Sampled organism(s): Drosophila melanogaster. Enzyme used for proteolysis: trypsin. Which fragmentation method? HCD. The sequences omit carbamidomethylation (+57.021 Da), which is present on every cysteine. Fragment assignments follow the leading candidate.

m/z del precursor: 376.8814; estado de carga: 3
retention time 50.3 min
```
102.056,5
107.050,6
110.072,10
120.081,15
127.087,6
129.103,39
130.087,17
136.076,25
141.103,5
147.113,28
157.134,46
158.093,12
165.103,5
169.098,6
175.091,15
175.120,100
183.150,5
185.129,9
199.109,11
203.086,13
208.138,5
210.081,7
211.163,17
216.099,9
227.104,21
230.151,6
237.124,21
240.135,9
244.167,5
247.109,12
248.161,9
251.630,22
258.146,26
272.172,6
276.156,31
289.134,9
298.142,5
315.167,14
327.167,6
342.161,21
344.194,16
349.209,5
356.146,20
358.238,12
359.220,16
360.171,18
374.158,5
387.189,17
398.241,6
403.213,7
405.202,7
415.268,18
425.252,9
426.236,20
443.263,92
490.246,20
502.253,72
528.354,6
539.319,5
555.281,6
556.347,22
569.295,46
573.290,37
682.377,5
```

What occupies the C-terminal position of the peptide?
K (lysine).

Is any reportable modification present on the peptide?
No.

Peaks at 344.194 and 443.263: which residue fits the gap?
Difference 99.069, in line with valine (V) (residue mass 99.068).

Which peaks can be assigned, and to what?
102.056 is imm(E); 129.103 is y1-H2O; 130.087 is y1-NH3; 147.113 is y1; 230.151 is b2; 251.630 is y4²⁺; 258.146 is y2-H2O; 276.156 is y2; 298.142 is internal APE; 315.167 is internal TNV; 327.167 is b3-NH3; 344.194 is b3; 356.146 is internal PEE; 387.189 is y3-H2O; 398.241 is internal NVLA; 405.202 is y3; 415.268 is a4; 425.252 is b4-H2O; 426.236 is b4-NH3; 443.263 is b4; 502.253 is y4; 528.354 is a5; 539.319 is b5-NH3; 555.281 is y5-H2O; 556.347 is b5; 573.290 is y5

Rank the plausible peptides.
{"KTNVLAPEEK": 0.99}

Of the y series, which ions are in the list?
y1, y2, y3, y4 and y5.

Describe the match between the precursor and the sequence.
From the calculated m/z, 376.8802, an error of +3.3 ppm follows.

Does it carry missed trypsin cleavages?
The missed-cleavage count is 1, with no cut after K1.